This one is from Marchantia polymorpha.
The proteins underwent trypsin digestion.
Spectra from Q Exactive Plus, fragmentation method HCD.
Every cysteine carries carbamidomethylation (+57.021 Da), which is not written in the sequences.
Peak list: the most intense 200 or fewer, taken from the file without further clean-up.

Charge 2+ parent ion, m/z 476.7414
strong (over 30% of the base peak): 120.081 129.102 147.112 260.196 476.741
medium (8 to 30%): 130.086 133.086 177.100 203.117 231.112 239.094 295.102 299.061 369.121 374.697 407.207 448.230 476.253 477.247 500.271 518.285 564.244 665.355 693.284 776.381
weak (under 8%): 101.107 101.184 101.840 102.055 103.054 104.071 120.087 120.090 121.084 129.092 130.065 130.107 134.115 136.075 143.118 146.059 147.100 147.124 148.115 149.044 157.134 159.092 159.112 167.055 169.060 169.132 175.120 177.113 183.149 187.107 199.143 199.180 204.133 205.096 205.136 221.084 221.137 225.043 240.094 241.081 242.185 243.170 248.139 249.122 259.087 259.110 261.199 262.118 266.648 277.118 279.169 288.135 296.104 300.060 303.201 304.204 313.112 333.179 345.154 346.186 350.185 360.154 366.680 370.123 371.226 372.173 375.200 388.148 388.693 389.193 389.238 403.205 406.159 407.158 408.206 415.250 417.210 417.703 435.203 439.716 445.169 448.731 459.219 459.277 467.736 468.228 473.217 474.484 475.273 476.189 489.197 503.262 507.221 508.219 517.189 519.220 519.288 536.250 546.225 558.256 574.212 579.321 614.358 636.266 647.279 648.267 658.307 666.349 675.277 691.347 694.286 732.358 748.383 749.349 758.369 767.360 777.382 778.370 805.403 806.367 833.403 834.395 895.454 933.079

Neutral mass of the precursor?
Applying (m/z − 1.00728) × 2 yields 951.468 Da.

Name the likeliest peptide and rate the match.
1. GFT[Dehydrated]FEELK (very likely, 90%)

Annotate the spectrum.
101.107 -> K immonium, 102.055 -> E immonium, 120.081 -> F immonium, 121.084 -> F immonium M+1, 129.102 -> y1-H2O, 130.086 -> y1-NH3, 130.107 -> y1-H2O M+1, 147.112 -> y1, 148.115 -> y1 M+1, 177.100 -> a2, 203.117 -> int(FT[Dehydrated]-CO), 205.096 -> b2, 231.112 -> int(FT[Dehydrated]), 242.185 -> y2-H2O, 243.170 -> y2-NH3, 249.122 -> int(FE-CO), 260.196 -> y2, 261.199 -> y2 M+1, 277.118 -> int(FE), 288.135 -> b3, 333.179 -> y5(2+), 360.154 -> int(T[Dehydrated]FE), 371.226 -> y3-H2O, 372.173 -> int(EEL), 374.697 -> y6(2+), 375.200 -> y6(2+) M+1, 388.148 -> int(FEE-H2O), 389.238 -> y3, 406.159 -> int(FEE), 407.207 -> a4, 408.206 -> a4 M+1, 435.203 -> b4, 439.716 -> y7-NH3(2+), 448.230 -> y7(2+), 448.731 -> y7(2+) M+1, 467.736 -> parent-H2O(2+), 468.228 -> parent-NH3(2+), 476.741 -> parent(2+), 477.247 -> parent(2+) M+1, 489.197 -> int(T[Dehydrated]FEE), 500.271 -> y4-H2O, 507.221 -> int(FT[Dehydrated]FE), 508.219 -> int(FT[Dehydrated]FE) M+1, 518.285 -> y4, 519.288 -> y4 M+1, 536.250 -> a5, 546.225 -> b5-H2O, 564.244 -> b5, 665.355 -> y5, 675.277 -> b6-H2O, 693.284 -> b6, 694.286 -> b6 M+1, 748.383 -> y6, 778.370 -> a7, 806.367 -> b7, 895.454 -> y7